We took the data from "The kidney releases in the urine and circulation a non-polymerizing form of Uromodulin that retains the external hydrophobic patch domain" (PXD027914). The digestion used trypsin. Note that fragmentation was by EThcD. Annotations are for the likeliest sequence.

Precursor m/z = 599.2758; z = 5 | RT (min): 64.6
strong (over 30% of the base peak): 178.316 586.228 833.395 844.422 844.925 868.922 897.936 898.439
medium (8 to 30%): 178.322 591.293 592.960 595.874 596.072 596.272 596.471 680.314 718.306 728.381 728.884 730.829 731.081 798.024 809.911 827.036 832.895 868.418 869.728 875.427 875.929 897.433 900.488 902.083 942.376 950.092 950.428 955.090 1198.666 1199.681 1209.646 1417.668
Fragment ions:
z24(3+) 950.092
c5 680.314
c7 +M[Oxidation]D 942.376
c11(2+) 718.306
c24(3+) 955.090
precursor-NH3(5+) 595.874
precursor-NH3(5+) isotope 596.072
precursor-NH3(5+) 2nd isotope 596.272
precursor-NH3(5+) 3rd isotope 596.471
z24(3+) isotope 950.428
Proposed sequence: QGWQYM[Oxidation]DDLHQNIGQYVHSGSKPC[Carbamidomethyl]K
Match confidence: uncertain, 60%